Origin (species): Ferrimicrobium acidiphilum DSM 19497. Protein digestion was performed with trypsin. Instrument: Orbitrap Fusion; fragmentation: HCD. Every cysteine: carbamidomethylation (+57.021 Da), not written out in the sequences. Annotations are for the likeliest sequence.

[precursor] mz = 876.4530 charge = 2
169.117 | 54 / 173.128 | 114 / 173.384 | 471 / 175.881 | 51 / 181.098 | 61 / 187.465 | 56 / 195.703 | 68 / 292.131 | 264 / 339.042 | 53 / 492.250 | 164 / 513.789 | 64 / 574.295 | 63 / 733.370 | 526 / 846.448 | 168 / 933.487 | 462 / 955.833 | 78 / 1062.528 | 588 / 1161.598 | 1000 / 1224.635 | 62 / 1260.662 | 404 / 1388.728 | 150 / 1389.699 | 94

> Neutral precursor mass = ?
That works out to 1750.891 Da: (m/z − 1.00728) × 2.

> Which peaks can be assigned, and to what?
{"733.370": "y6", "846.448": "y7", "933.487": "y8", "1062.528": "y9", "1161.598": "y10", "1260.662": "y11", "1388.728": "y12", "492.250": "b4", "574.295": "b5-NH3", "173.128": "a2", "292.131": "int(YQ)"}

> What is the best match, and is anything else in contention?
SLYQVVESLGQMLER
Probability correct: 99%

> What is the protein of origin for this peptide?
UDP-glucose 6-dehydrogenase (tuaD, A0A0D8FUI7), residues 98 to 112.

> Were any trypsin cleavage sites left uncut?
Zero missed sites.